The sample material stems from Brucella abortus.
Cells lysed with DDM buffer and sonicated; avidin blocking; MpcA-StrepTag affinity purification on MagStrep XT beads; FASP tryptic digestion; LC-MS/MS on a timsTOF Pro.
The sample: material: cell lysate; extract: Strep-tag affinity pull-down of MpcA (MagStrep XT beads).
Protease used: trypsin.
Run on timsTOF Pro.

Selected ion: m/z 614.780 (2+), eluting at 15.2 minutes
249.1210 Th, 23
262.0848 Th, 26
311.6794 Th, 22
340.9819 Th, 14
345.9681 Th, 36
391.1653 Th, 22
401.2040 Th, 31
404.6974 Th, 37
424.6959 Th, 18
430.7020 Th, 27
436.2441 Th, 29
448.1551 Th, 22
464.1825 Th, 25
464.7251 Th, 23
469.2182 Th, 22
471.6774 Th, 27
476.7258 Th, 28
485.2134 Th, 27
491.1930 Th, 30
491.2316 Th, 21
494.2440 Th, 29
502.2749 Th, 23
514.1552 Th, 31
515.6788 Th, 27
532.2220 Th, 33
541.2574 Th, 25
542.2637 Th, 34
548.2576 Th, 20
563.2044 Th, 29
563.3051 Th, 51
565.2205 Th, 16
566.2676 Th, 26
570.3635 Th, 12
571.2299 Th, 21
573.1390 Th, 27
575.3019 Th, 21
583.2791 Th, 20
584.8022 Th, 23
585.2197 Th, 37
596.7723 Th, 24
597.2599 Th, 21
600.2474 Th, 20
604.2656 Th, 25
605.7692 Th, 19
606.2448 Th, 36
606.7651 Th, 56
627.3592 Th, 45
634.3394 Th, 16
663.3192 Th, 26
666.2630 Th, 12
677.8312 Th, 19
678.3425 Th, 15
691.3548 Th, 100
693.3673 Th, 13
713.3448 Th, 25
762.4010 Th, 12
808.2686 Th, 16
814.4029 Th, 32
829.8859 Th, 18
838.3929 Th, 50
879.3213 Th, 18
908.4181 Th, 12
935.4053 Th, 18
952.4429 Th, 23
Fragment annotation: y6 (691.3548) | y4 (563.3051) | y7 (838.3929) | y6-CH4SO (627.3592) | y8(2+) (476.7258) | y8 (952.4429) | b3 (391.1653) | ENM(ox)G internal (448.1551) | y5 (634.3394) | b6 (666.2630)
Best hit: FENM(ox)GAQM(ox)LR (firm)
PTMs: oxidation on M4 and oxidation on M8
Calculated mass: 1227.5376 Da
Bonds covered: 5 of 9
Source protein: Chaperonin GroEL (groEL, P0CB35)
Protein's organism: Brucella abortus
Observed mass: 1227.545 Da